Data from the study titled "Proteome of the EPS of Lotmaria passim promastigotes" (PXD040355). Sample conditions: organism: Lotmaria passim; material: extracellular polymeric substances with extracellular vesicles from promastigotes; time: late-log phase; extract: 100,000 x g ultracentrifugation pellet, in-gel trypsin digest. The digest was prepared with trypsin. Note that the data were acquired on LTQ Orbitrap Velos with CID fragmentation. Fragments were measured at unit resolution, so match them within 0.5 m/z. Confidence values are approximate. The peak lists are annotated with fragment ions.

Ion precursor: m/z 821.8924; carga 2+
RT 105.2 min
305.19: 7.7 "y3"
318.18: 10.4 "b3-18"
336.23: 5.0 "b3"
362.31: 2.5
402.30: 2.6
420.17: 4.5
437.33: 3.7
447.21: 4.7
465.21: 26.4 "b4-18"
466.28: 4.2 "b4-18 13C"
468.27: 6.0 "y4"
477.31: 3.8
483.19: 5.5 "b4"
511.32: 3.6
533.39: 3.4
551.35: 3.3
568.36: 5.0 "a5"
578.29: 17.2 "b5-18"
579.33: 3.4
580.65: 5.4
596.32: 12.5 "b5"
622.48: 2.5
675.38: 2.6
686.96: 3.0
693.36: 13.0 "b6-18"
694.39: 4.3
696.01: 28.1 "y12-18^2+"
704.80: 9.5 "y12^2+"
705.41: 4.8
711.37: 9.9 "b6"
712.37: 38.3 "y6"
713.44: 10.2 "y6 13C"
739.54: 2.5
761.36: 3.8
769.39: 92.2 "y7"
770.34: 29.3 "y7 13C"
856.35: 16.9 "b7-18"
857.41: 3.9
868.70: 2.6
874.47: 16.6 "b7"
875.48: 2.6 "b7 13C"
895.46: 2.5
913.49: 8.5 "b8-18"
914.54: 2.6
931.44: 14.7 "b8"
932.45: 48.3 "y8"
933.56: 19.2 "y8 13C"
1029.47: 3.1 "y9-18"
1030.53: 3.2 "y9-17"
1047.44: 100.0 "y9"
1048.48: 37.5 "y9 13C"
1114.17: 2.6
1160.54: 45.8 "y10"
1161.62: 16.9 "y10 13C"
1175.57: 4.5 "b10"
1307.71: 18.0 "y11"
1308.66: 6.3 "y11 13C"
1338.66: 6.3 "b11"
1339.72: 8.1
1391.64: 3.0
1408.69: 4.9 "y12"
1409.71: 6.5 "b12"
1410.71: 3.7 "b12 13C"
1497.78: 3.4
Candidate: SFTFIDYGPFYASK
Confidence: very strong
Modifications: none; Molecular formula: C81H107N15O22; Monoisotopic mass: 1641.7715 Da; Mass error: -0.8 ppm; Intensity explained: 88%; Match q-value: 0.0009; Measured neutral mass: 1641.770 Da